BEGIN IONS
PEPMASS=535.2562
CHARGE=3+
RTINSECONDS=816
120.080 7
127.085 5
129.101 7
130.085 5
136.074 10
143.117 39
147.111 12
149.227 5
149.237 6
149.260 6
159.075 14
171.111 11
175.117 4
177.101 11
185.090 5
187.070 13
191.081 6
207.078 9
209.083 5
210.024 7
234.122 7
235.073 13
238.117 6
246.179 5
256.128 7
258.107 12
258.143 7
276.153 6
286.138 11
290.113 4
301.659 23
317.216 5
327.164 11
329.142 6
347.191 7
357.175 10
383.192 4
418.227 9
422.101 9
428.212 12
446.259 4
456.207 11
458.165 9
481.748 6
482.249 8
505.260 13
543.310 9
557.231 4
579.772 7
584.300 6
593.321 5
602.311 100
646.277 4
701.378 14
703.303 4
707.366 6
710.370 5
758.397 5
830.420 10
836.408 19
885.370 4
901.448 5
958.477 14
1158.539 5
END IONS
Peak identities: y1+ 147.111; y2+ 276.153; y3+ 347.191; y4+ 418.227; y5+ 505.260; y6+ 602.311; y6++ 301.659; y7+ 701.378; y8+ 830.420; y9+ 901.448; y10+ 958.477; b2+ 171.111; b3+ 286.138; b4+ 357.175; b5+ 428.212; b6+ 646.277; b7+ 703.303; y1-H2O+ 129.101; y1-NH3+ 130.085; y6-H2O+ 584.300; y11-H2O+ 1158.539; y11-H2O++ 579.772; b9-H2O+ 885.370; a2+ 143.117; a3+ 258.143; internal SA 159.075; internal PS 185.090; internal DA 187.070; internal PSA-H2O 238.117; internal PSA 256.128; internal DAA 258.107; internal AW(+31.99) 290.113; internal PSAA 327.164; internal PSAAE 456.207
Call: AVDAAW(+31.99)GAEVPSAAEK
Probability: 90%
Modified residues: dioxidation on W6; Calculated mass: 1602.7526 Da; Precursor mass error: -3.6 ppm; Intensity explained: 67%; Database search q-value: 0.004; Precursor neutral mass: 1602.747 Da; Stretches of unproven order: A1-V2

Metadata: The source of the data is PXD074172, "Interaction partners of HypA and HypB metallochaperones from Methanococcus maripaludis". The sample is from Methanococcus maripaludis. The study identifies proteins that interact with the nickel metallochaperones HypA and HypB in the methanogen Methanococcus maripaludis. Strep-tagged HypA or HypB was overexpressed in M. maripaludis and affinity purified, and co-purifying proteins were identified by LC-MS/MS. Conditions of this sample: material: Strep-Tactin affinity-purified protein complexes. Digestion: trypsin. The instrument in this experiment was Orbitrap Fusion Lumos.